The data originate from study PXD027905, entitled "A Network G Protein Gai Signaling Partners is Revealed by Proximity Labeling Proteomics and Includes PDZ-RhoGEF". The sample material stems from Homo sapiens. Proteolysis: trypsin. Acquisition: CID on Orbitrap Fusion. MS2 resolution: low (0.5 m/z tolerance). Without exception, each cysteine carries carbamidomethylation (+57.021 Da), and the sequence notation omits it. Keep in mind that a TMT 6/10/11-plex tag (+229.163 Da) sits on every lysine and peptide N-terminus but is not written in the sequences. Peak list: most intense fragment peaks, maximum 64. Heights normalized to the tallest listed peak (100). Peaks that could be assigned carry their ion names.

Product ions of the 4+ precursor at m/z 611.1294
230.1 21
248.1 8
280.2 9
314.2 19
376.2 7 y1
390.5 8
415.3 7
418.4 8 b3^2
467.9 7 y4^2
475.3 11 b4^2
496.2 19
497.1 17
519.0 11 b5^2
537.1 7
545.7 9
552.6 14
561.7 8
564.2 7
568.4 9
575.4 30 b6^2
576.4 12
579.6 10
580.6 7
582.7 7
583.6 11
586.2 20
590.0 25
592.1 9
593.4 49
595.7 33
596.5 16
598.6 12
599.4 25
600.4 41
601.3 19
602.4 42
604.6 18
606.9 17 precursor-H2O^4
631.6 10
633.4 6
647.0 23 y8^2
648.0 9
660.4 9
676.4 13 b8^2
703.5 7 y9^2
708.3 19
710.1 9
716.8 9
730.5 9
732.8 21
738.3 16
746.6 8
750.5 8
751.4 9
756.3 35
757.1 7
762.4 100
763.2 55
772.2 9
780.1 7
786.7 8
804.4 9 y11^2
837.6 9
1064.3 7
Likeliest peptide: KFTNSLTTVGSNKK - very high, 99%
Mods: only the fixed ones
Chemical formula: C98[13C]16H193N23[15N]4O30
Calculated mass: 2440.4825 Da
Mass error: +2.5 ppm
Share of listed intensity explained: 14%
Bond coverage: 7 of 13
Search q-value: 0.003
Protein: Protein NOXP20 (FAM114A1, Q8IWE2)
Precursor neutral mass: 2440.488 Da